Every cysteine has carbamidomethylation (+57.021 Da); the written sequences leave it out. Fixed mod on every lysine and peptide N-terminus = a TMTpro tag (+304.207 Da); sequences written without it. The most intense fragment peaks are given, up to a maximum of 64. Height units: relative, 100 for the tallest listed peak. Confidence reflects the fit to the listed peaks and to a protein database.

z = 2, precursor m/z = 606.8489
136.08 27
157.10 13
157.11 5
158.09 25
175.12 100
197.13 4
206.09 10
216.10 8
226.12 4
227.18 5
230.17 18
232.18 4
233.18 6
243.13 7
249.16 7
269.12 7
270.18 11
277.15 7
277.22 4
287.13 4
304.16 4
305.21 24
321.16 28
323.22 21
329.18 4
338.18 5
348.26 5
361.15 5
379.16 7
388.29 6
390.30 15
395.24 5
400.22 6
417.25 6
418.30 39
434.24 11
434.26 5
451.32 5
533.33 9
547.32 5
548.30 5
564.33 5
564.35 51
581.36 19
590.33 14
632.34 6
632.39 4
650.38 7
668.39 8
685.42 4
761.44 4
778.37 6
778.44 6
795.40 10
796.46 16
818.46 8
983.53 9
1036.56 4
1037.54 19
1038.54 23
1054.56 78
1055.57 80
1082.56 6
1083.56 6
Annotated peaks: {"y(1) +R": 175.12, "y(2) +E": 304.16, "y(3) +L": 417.25, "y(5) +SQ": 632.34, "y(6) +Y": 795.40, "b(1) +L": 418.30, "b(2) +Y": 581.36, "b(3) +S": 668.39, "b(4) +Q": 796.46, "y(1)-H2O": 157.11, "y(1)-NH3": 158.09, "y(2)-NH3": 287.13, "y(3)-NH3": 400.22, "y(6)-NH3": 778.37, "b(3)-H2O": 650.38, "b(4)-H2O": 778.44, "a(1)": 390.30, "int SQL": 329.18, "int YSQ-H2O": 361.15, "int YSQ": 379.16, "Y immonium": 136.08, "whole tag": 305.21}
Interpretation: LYSQLER
Certainty: confident
Modified residues: only the fixed ones
Mass error: -0.2 ppm
Bond coverage: 6 of 6
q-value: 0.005
Observed mass: 1211.683 Da
Residues whose order the peaks leave open: none

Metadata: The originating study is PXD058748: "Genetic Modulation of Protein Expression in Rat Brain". Sample: Rattus norvegicus. Conditions of this sample: material: whole brain. Enzyme: trypsin. The fragmentation method was HCD, and the measurements were made on Orbitrap Fusion.